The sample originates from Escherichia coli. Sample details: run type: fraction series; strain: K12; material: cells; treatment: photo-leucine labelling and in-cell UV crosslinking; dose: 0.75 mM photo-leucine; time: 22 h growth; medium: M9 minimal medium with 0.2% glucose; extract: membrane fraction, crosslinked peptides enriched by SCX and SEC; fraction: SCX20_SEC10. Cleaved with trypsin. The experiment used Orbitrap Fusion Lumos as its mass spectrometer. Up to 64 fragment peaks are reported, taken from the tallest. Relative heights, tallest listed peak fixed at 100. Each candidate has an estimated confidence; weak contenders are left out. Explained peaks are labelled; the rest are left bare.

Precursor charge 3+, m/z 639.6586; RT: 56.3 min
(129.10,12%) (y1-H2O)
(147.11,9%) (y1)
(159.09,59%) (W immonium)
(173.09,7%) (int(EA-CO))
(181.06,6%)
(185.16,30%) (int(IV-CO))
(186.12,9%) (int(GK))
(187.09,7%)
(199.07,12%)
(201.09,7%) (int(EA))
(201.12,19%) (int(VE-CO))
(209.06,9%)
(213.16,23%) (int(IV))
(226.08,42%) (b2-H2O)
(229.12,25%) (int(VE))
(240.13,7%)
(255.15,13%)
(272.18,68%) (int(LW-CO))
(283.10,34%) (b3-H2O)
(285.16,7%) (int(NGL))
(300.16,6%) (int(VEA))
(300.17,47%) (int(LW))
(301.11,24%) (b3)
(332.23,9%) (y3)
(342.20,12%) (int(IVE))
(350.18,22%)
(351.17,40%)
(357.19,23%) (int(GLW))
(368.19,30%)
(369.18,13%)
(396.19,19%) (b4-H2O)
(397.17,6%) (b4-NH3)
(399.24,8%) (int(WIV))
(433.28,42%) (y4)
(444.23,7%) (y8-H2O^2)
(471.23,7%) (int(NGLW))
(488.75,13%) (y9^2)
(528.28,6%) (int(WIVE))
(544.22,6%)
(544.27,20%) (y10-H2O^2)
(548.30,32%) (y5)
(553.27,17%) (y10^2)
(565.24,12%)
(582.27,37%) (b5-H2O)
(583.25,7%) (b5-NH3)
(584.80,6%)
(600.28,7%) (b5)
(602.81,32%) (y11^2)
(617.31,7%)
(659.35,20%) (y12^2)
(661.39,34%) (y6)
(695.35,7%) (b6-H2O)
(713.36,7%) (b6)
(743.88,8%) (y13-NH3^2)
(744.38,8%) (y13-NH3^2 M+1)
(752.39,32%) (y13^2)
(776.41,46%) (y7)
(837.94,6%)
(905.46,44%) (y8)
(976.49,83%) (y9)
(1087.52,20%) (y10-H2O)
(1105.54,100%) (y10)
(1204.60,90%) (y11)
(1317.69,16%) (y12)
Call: ENGLWIVEAEDIDTGKK [0.99]
Bonds covered: 13 of 16 | Source protein: Aerobic glycerol-3-phosphate dehydrogenase (glpD, P13035) | Precursor neutral mass: 1915.954 Da | Order not fixed by the main ion series: E1-G3, G15-K16